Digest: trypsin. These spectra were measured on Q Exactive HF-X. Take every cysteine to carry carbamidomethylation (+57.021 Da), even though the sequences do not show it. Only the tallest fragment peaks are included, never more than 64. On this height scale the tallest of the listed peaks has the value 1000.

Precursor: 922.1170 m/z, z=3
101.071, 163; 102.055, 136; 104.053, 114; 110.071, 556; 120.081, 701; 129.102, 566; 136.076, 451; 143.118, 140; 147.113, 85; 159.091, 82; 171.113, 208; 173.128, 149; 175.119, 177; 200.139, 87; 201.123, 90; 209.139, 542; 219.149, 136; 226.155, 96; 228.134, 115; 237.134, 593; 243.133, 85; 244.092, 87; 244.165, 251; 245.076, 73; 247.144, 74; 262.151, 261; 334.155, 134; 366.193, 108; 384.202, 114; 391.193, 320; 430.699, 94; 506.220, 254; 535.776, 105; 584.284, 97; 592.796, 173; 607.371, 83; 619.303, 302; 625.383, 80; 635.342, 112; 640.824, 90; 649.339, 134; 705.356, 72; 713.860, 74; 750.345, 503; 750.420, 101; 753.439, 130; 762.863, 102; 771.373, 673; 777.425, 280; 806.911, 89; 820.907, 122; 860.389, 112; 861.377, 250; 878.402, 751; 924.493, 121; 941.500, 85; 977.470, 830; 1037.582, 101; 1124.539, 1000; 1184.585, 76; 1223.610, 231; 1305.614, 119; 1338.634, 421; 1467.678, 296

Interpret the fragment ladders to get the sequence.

The precursor has m/z 922.1170 and charge 3+, which gives a neutral mass of 2763.329 Da.

y series, reading in from the C-terminus, initial value water plus a proton (19.018):
y1 175.119: +156.101 = R
y2 262.151: +87.032 = S
y3 391.193: +129.042 = E
y4 506.220: +115.027 = D
y5 619.303: +113.083 = L/I
y6 750.345: +131.042 = M
y7 878.402: +128.057 = Q
y8 977.470: +99.068 = V
y9 1124.539: +147.069 = F
y10 1223.610: +99.071 = V
y11 1338.634: +115.024 = D
y12 1467.678: +129.044 = E
Taking the last y ion from MH+ leaves 1296.66 = an unassigned stretch

b-ion ladder, read starting at the N-terminus, from a single proton (1.007):
b2 237.134: +236.127 = a gap, perhaps H + V
b3 384.202: +147.068 = F
b5 625.383: +241.181 = a gap, perhaps K + L/I
b6 753.439: +128.056 = Q
b8 941.500: +188.061 = a gap, perhaps G + M, or S + T
b10 1184.585: +243.085 = a gap, perhaps D + Q, or E + N, or G + W

b 1184.585 plus y 1467.678 differs from the neutral mass plus two protons by 113.08 = L/I

Together the steps give [gap 236.127]F[gap 241.181]Q[gap 188.061][gap 243.085]LEDVFVQMLDESR, with each open stretch written as its mass. Each L may be isoleucine.

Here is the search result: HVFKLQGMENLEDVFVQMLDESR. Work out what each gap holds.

HV accounts for the 236.127 gap (calc. 236.127).
KL accounts for the 241.181 gap (calc. 241.179).
GM accounts for the 188.061 gap (calc. 188.062).
EN accounts for the 243.085 gap (calc. 243.086).
Peptide mass: 2763.336 Da (calculated).

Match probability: 99%
Assigned peaks:
101.071 → Imm-Q
102.055 → Imm-E
104.053 → Imm-M
110.071 → Imm-H
120.081 → Imm-F
175.119 → y(1)
200.139 → internal NL-28
209.139 → a(2)
219.149 → internal VF-28
228.134 → internal NL
237.134 → b(2)
243.133 → internal LE
244.092 → internal EN
245.076 → internal ED
247.144 → internal VF
262.151 → y(2)
366.193 → b(3)-18
384.202 → b(3)
391.193 → y(3)
430.699 → y(7)-18^2
506.220 → y(4)
535.776 → b(9)^2
584.284 → b(10)-17^2
592.796 → b(10)^2
607.371 → b(5)-18
619.303 → y(5)
625.383 → b(5)
640.824 → b(11)-17^2
649.339 → b(11)^2
713.860 → b(12)^2
750.345 → y(6)
753.439 → b(6)
762.863 → b(13)-17^2
771.373 → b(13)^2
820.907 → b(14)^2
860.389 → y(7)-18
861.377 → y(7)-17
878.402 → y(7)
941.500 → b(8)
977.470 → y(8)
1124.539 → y(9)
1184.585 → b(10)
1223.610 → y(10)
1338.634 → y(11)
1467.678 → y(12)